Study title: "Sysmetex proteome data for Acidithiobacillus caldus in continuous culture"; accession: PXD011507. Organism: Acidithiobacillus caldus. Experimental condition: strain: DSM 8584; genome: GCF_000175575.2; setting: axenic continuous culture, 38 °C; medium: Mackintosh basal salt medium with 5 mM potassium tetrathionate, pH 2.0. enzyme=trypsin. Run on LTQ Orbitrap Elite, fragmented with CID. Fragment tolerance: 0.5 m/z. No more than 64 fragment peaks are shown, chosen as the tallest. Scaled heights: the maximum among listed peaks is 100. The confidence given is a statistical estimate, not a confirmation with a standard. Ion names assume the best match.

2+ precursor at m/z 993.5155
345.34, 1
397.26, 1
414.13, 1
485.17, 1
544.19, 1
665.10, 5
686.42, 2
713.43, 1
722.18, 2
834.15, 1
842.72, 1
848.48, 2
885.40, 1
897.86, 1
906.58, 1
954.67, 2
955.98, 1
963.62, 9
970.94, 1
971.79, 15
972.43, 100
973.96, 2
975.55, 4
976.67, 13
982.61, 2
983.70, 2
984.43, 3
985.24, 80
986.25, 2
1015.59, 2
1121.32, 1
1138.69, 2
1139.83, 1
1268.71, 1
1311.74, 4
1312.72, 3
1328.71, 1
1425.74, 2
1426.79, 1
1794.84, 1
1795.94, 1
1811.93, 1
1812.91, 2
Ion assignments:
- 686.42: y5
- 1015.59: y8 +ISE
- 665.10: y11^2+ +PSE
- 1311.74: y11-NH3
- 1425.74: y12-NH3
- 414.13: b3-NH3
- 984.43: precursor-H2O^2+
- 1312.72: y11-NH3 iso1
- 1426.79: y12-NH3 iso1
Candidates:
1. [+43.0058]-MQQLNPSEISELIRER	possible